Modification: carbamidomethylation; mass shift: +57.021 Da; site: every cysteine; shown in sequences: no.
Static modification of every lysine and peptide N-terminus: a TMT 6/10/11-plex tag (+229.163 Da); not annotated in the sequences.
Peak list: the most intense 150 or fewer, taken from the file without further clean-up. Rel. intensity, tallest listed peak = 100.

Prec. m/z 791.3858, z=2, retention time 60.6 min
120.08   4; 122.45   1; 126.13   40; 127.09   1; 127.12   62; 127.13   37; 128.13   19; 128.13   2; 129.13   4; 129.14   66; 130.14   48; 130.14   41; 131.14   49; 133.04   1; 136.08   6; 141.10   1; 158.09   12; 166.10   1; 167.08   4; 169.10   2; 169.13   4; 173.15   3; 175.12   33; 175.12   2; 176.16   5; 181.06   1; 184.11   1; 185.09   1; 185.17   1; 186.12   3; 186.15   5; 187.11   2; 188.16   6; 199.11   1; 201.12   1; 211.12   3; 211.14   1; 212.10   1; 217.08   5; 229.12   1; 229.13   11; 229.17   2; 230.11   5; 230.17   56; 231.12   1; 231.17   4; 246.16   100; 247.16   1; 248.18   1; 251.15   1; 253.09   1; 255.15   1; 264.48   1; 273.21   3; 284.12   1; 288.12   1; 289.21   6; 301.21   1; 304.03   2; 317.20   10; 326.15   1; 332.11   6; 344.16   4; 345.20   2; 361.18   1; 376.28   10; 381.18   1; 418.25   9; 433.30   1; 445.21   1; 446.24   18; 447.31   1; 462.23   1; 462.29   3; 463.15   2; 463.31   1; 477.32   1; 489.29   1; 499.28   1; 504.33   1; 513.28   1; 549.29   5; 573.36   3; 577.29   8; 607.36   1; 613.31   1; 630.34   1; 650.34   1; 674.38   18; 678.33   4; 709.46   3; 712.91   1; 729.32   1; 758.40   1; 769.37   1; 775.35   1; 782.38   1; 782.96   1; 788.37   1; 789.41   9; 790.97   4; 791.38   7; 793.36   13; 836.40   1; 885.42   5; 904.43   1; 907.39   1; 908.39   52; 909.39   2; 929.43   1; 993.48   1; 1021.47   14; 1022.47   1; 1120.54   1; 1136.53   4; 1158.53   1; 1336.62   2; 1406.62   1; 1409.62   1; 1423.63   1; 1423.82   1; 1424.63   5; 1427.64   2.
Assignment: SEMTDDLVTDAR 99%
Formula: C61[13C]4H109N16[15N]O26S; Monoisotopic mass: 1580.7555 Da; Explained intensity: 84%; Protein: FAD-linked sulfhydryl oxidase ALR (Gfer, P56213); Residues: 25-36; Protein's organism: Mus musculus; Residues the ladder does not order: none
Labelled peaks: reporter ion (126.13), reporter ion (127.12), reporter ion (127.13), reporter ion (128.13), reporter ion (128.13), reporter ion (129.13), reporter ion (129.14), reporter ion (130.14), reporter ion (130.14), reporter ion (131.14), y1-NH3+ (158.09), y1+ (175.12), int. VT (201.12), int. TD (217.08), int. DL (229.12), y2-NH3+ (229.13), tag ion (230.17), tag ion iso1 (231.17), y2+ (246.16), y2+ iso1 (247.16), int. TDA (288.12), a1+ (289.21), b1+ (317.20), int. TDD (332.11), y3-NH3+ (344.16), y3+ (361.18), a2+ (418.25), y4-NH3+ (445.21), b2+ (446.24), y4+ (462.23), int. MTDD (463.15), a3+ (549.29), b3+ (577.29), a4+ (650.34), y6+ (674.38), b4+ (678.33), b5-H2O+ (775.35), prec-H2O++ (782.38), y7+ (789.41), prec++ (791.38), b5+ (793.36), y8+ (904.43), b6+ (908.39), b6+ iso1 (909.39), a7+ (993.48), b7+ (1021.47), b7+ iso1 (1022.47), b8+ (1120.54), y10+ (1136.53), b10+ (1336.62)

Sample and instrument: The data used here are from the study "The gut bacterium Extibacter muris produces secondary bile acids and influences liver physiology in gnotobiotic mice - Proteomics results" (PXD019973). The sample derives from Mus musculus. Mice were colonized from birth with the minimal microbiota Oligo-MM with or without Extibacter muris and fed a low-fat or high-fat diet for eight weeks. Liver proteomes were measured by TMT-labelled untargeted proteomics to assess the effect of E. muris colonization. Cleaved with trypsin. What were the spectra measured on? Q Exactive HF.